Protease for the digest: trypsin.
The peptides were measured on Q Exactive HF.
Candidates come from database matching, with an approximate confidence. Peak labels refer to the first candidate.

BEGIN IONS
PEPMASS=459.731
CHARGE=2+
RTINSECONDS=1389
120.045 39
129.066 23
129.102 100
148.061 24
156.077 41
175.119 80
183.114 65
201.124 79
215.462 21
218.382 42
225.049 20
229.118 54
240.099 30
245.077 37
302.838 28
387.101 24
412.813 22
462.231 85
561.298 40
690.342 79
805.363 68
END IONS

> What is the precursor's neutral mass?
917.447 Da, where the mass equals 2 times (m/z − 1.00728).

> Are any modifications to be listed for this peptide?
Negative.

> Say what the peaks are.
175.119 (y1), 462.231 (y4), 561.298 (y5), 690.342 (y6), 805.363 (y7), 229.118 (b2), 201.124 (a2), 245.077 (int(DE))

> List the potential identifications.
LDEVTGER
Estimated probability: 99%
Other contenders: none in contention

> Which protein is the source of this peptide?
Lysine--tRNA ligase (IFM46972_00316, A0A8H3N160, Aspergillus udagawae), residues 19 to 26; it is shared, with other genes numbering 5.

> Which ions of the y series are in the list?
y1, y4, y5, y6 and y7.